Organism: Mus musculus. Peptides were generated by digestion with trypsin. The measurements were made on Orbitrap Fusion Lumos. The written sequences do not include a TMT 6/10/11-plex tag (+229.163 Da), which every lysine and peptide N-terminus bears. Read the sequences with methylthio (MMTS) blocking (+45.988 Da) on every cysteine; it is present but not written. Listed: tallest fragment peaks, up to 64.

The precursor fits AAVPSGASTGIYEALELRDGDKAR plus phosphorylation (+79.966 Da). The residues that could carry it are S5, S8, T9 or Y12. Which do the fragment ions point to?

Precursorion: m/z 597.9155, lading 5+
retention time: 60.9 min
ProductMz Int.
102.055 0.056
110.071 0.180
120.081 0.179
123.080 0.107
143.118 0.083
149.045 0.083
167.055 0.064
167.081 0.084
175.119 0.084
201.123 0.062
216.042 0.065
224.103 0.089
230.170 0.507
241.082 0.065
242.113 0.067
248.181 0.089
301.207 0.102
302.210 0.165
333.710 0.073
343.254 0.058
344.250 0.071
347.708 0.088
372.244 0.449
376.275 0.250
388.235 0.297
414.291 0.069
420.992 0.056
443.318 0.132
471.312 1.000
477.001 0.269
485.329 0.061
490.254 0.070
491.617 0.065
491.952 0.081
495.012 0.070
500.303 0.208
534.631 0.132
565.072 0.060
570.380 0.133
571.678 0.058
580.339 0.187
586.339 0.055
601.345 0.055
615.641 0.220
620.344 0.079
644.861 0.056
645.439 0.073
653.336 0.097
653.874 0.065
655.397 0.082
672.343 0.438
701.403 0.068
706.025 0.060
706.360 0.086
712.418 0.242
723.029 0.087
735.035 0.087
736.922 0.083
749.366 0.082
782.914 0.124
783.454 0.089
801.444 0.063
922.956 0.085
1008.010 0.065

The modified residue is Y12: AAVPSGASTGIY[Phospho]EALELRDGDKAR. The site that agrees with y13+++ at 615.641, y14+++ at 653.336 and y15+++ at 672.343 is Y12 and not T9. For y13+++ at 615.641, y14+++ at 653.336 and y15+++ at 672.343, Y12 gives a match and placement on S8 gives none. For y13+++ at 615.641, y15+++ at 672.343 and b6 at 712.418, Y12 gives a match and placement on S5 gives none.

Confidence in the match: 90%
Lower-ranked matches: AAVPSGAS[Phospho]TGIYEALELRDGDKAR [5%]
Assigned peaks (first sequence): immonium E 102.055 | y1 175.119 | immonium Y(ph) 216.042 | internal PSG-H2O 224.103 | whole tag 230.170 | internal PSG 242.113 | b1 301.207 | y3++ 302.210 | a2 344.250 | b2 372.244 | y5++ 388.235 | a3 443.318 | b3 471.312 | y11+++ 491.617 | y11+++ M+1 491.952 | y12+++ 534.631 | y8++ 580.339 | y13+++ 615.641 | y9++ 644.861 | y14+++ 653.336 | b5 655.397 | y15+++ 672.343 | y10++ 701.403 | y16+++ 706.025 | y16+++ M+1 706.360 | b6 712.418 | y17+++ 735.035 | y11++ 736.922 | b7 783.454 | y12++ 801.444 | y13++ 922.956 | y15++ 1008.010